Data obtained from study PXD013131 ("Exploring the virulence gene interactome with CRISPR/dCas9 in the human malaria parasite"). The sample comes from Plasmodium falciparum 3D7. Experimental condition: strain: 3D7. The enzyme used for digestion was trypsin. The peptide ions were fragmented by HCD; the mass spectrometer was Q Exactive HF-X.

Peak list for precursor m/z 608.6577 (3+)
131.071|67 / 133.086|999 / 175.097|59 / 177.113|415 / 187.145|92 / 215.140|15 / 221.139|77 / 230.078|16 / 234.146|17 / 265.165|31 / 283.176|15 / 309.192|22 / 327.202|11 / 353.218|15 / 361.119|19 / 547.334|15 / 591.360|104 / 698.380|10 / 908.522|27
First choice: TINDMLEVPIHVLDSK [fairly high, 90%]
Modifications: none
Formula: C80H134N20O26S
Error: +0.8 ppm
Bonds covered: 4 of 15
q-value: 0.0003
Observed mass: 1822.951 Da
Peaks accounted for: {"187.145": "a2+", "215.140": "b2+", "234.146": "y2+", "698.380": "y6+", "908.522": "y8+"}